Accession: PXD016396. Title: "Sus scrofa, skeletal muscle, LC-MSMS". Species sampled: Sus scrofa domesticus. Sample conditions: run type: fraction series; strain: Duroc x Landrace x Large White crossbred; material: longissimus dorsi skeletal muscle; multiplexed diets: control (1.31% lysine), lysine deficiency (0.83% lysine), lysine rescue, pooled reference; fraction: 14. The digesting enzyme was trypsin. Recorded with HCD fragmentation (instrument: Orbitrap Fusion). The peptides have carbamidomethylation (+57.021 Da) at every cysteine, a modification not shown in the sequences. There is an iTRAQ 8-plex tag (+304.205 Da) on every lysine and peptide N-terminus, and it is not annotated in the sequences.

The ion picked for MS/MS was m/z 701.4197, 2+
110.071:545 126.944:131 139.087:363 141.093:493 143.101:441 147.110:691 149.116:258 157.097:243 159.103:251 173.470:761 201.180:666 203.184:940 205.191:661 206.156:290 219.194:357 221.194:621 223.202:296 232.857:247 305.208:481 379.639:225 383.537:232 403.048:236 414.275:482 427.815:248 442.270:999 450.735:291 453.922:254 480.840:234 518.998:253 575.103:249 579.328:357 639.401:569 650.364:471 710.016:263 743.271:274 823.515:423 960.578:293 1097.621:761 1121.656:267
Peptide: HHAISTK (strong)
Modifications: only the fixed ones; Calculated mass: 1400.8350 Da; Precursor error: -7.2 ppm; Bond coverage: 4 of 6; Observed mass: 1400.825 Da
What each peak is:
110.071 545 Imm-H
126.944 131 ?
139.087 363 ?
141.093 493 ?
143.101 441 ?
147.110 691 ?
149.116 258 ?
157.097 243 ?
159.103 251 ?
173.470 761 ?
201.180 666 ?
203.184 940 ?
205.191 661 ?
206.156 290 ?
219.194 357 ?
221.194 621 ?
223.202 296 ?
232.857 247 ?
305.208 481 ?
379.639 225 ?
383.537 232 ?
403.048 236 ?
414.275 482 a1
427.815 248 ?
442.270 999 b1
450.735 291 ?
453.922 254 ?
480.840 234 ?
518.998 253 ?
575.103 249 ?
579.328 357 b2
639.401 569 y3
650.364 471 b3
710.016 263 ?
743.271 274 ?
823.515 423 y5
960.578 293 y6
1097.621 761 ?
1121.656 267 ?